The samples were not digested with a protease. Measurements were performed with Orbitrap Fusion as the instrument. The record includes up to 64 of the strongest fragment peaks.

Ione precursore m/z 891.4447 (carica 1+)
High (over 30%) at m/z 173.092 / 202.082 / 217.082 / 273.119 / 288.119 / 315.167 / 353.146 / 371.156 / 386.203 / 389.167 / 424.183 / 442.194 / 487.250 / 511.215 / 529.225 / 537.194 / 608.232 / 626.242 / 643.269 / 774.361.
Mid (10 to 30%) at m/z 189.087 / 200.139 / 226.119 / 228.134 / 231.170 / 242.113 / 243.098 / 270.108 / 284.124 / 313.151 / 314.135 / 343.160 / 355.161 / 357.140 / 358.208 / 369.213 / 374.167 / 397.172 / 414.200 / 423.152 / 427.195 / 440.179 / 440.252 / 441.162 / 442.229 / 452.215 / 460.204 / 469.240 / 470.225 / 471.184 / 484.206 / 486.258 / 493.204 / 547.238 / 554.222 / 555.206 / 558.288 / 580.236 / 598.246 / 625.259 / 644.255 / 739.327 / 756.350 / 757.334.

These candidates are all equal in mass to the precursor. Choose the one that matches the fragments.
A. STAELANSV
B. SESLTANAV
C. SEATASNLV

Answer: C (SEATASNLV).

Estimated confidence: firm, 99%
Annotation:
231.170	y2
217.082	b2
288.119	b3
389.167	b4
460.204	b5
547.238	b6
774.361	b8
486.258	y5-NH3
371.156	b4-H2O
442.194	b5-H2O
529.225	b6-H2O
643.269	b7-H2O
644.255	b7-NH3
756.350	b8-H2O
757.334	b8-NH3
189.087	a2
273.119	int. ASN
315.167	int. SNL
374.167	int. TASN
386.203	int. ASNL